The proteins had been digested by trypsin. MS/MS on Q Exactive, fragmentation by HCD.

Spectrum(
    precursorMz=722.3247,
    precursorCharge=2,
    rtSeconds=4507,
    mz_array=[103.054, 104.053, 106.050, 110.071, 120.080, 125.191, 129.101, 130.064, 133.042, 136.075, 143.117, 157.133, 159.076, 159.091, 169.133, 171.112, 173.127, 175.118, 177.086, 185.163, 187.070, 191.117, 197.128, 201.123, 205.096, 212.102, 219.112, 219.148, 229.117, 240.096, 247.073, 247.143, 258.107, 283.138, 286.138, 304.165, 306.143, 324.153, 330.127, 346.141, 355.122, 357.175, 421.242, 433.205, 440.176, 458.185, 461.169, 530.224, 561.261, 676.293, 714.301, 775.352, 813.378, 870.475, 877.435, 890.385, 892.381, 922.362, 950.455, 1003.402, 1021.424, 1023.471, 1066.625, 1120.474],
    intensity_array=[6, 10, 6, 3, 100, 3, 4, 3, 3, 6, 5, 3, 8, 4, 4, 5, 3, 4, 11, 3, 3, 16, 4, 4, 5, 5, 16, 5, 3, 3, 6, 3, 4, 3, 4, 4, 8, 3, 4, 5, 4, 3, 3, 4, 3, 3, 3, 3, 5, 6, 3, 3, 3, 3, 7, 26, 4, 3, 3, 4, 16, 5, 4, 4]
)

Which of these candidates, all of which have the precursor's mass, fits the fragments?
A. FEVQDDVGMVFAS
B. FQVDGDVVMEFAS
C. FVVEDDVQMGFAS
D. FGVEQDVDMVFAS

Choice D (FGVEQDVDMVFAS).

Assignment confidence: 99%
Interpreted peaks: 120.080 = imm F, 890.385 = b8, 219.112 = FA internal, 191.117 = FA-CO internal, 1021.424 = b9, 177.086 = y2, 104.053 = imm M, 159.076 = y2-H2O, 306.143 = y3-H2O, 676.293 = b6, 106.050 = y1, 247.073 = DM internal, 346.141 = VDM internal, 205.096 = b2, 219.148 = VF-CO internal, 561.261 = b5, 433.205 = b4, 330.127 = DVD internal, 258.107 = EQ internal, 286.138 = GVE internal, 304.165 = b3, 1003.402 = b9-H2O, 201.123 = VE-CO internal, 247.143 = VF internal, 240.096 = EQ-H2O internal, 775.352 = b7, 461.169 = DVDM internal, 324.153 = y3, 458.185 = QDVD internal, 357.175 = VEQ internal, 229.117 = VE internal